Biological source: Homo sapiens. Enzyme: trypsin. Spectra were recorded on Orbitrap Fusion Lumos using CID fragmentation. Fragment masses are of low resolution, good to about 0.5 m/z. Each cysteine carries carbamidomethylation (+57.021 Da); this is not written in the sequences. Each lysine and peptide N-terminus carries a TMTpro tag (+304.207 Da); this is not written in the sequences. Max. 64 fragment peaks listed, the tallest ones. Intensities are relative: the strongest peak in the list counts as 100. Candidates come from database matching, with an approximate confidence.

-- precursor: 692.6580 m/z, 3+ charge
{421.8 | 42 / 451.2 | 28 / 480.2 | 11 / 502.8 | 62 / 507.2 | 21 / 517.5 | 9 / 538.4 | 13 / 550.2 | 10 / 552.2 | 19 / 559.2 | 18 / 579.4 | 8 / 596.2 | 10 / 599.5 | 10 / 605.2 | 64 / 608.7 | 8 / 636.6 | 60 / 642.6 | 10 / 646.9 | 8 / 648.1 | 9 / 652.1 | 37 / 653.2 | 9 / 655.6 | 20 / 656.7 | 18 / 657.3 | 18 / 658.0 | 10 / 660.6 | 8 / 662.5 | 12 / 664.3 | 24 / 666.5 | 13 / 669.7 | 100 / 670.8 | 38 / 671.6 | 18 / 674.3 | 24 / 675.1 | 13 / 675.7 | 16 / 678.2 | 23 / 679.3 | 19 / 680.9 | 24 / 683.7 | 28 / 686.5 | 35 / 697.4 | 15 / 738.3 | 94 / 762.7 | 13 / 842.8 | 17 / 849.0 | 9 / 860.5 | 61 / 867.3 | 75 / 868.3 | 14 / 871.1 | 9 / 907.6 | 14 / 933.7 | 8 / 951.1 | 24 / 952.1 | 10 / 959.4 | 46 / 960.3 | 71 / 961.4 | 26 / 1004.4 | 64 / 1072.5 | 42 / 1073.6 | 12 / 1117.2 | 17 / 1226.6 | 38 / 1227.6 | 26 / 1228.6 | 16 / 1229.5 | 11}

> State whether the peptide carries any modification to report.
None.

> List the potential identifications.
{"SGFTYVLHEGECCGR": 0.99}

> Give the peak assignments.
y8++ 502.8
y4 552.2
y9++ 559.2
b3 596.2
b8++ 605.2
y10++ 608.7
b9++ 669.7
parent-H2O+++ 686.5
b4 697.4
y6 738.3
y14++ or b12++ 842.8
b5 860.5
y7 867.3
y7 isotope 868.3
b6 959.4
y8 1004.4
b7 1072.5
b7 isotope 1073.6
y9 1117.2

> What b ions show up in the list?
b3, b4, b5, b6, b7, b8 and b9.

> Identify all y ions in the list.
y4, y6, y7, y8, y9 and y10.

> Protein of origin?
von Willebrand factor (VWF, P04275), residues 2479 to 2493.